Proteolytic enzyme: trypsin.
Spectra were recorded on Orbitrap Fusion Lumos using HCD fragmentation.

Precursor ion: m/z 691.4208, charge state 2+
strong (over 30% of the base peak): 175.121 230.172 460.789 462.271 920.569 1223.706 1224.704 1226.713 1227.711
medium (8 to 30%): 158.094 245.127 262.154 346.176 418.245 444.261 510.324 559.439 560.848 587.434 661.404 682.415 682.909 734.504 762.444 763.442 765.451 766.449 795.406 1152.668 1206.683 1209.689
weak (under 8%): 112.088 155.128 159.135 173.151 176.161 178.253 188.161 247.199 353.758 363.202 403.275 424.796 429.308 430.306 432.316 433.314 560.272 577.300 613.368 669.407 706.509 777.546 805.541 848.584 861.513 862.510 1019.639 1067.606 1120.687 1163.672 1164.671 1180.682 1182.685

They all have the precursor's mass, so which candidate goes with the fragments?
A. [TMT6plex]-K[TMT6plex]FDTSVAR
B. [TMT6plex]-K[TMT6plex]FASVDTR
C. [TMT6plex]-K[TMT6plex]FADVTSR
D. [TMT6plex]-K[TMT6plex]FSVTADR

C - [TMT6plex]-K[TMT6plex]FADVTSR. Matched fragment ions of the b and y series: 4 for A, 6 for B, 15 for C and 4 for D.

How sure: very high, 99%
Peak labels:
* 175.121 = y1
* 262.154 = y2
* 363.202 = y3
* 462.271 = y4
* 577.300 = y5
* 795.406 = y7
* 587.434 = b1
* 734.504 = b2
* 805.541 = b3
* 920.569 = b4
* 460.789 = b4^2
* 1019.639 = b5
* 510.324 = b5^2
* 1120.687 = b6
* 560.848 = b6^2
* 158.094 = y1-NH3
* 245.127 = y2-NH3
* 346.176 = y3-NH3
* 444.261 = y4-H2O
* 560.272 = y5-NH3
* 559.439 = a1
* 706.509 = a2
* 777.546 = a3
* 682.415 = precursor-H2O^2
* 682.909 = precursor-NH3^2
* 112.088 = Imm-R-NH3
* 230.172 = tag ion